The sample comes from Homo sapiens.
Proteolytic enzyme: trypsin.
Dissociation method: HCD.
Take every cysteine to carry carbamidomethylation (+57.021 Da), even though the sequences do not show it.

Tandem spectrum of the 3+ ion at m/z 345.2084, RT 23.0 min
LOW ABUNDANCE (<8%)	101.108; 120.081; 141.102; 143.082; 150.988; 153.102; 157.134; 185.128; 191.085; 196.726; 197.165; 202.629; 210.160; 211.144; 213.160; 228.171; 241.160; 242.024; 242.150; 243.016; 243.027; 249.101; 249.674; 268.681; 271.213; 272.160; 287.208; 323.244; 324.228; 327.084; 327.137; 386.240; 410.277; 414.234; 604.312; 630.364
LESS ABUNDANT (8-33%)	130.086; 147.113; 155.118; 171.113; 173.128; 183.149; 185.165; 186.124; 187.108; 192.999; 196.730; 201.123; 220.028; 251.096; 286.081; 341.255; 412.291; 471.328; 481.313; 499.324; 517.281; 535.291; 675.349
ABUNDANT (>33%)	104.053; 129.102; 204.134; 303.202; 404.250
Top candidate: KVIASMTVGK, confident
Elemental formula: C45H84N12O13S
Calculated mass: 1032.6002 Da
Error: +3.1 ppm
Explained intensity: 73%
Bond coverage: 8 of 9
Source protein: AP-1 complex subunit beta-1 (AP1B1, Q10567)
Protein's organism: Homo sapiens
Neutral mass: 1032.603 Da
Order not shown by the fragments: K1-V2
Marked peaks: [(101.108, "a(1)"), (104.053, "imm M"), (129.102, "y(1)-H2O"), (130.086, "y(1)-NH3"), (147.113, "y(1)"), (157.134, "internal IA-CO"), (173.128, "internal TV-CO"), (185.128, "internal IA"), (185.165, "internal VI-CO"), (186.124, "y(2)-H2O"), (187.108, "y(2)-NH3"), (201.123, "internal TV"), (202.629, "y(4)^2"), (204.134, "y(2)"), (210.160, "b(2)-H2O"), (211.144, "b(2)-NH3"), (213.160, "internal VI"), (228.171, "b(2)"), (241.160, "b(5)-H2O^2"), (272.160, "internal IAS"), (303.202, "y(3)"), (323.244, "b(3)-H2O"), (324.228, "b(3)-NH3"), (341.255, "b(3)"), (386.240, "y(4)-H2O"), (404.250, "y(4)"), (412.291, "b(4)"), (471.328, "a(5)"), (481.313, "b(5)-H2O"), (499.324, "b(5)"), (517.281, "y(5)-H2O"), (535.291, "y(5)"), (604.312, "y(6)-H2O"), (630.364, "b(6)"), (675.349, "y(7)-H2O")]